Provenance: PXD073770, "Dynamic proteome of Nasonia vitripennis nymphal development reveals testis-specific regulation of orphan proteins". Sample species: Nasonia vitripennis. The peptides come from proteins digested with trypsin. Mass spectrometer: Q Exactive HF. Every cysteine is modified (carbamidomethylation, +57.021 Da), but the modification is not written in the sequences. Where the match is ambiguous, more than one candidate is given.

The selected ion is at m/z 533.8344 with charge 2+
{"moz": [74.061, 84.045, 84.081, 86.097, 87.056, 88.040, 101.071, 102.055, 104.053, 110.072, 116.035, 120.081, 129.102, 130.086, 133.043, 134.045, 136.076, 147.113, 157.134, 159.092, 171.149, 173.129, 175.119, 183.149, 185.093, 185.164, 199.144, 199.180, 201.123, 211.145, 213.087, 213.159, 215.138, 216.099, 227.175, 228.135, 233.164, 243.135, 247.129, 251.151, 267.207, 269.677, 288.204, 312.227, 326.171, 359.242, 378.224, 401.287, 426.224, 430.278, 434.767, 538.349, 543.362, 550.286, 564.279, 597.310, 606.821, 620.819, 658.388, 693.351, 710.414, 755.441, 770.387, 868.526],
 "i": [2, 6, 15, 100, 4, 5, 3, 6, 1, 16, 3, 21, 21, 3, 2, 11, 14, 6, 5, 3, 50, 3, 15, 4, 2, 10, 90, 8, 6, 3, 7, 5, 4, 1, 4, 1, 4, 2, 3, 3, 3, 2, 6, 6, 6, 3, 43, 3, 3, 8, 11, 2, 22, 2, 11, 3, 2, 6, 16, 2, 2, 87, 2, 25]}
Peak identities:
86.097	Imm-L/I
88.040	Imm-D
171.149	a2
175.119	y1
183.149	internal-LP-CO
185.093	internal-PD-CO
185.164	internal-VL-CO
199.144	b2
211.145	internal-LP
213.087	internal-PD
213.159	internal-VL
288.204	y2
312.227	b3
326.171	internal-LPD
359.242	y3
378.224	y7 2+
430.278	y4
434.767	y8 2+
543.362	y5
658.388	y6
755.441	y7
868.526	y8
Candidate: VVLPDLAALR
Chance of being right: 99%
Not ruled out: -
Elemental formula: C49H87N13O13
Calculated monoisotopic mass: 1065.6546 Da
Mass error: -0.4 ppm
Bonds covered: 8 of 9
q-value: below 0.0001
Precursor neutral mass: 1065.654 Da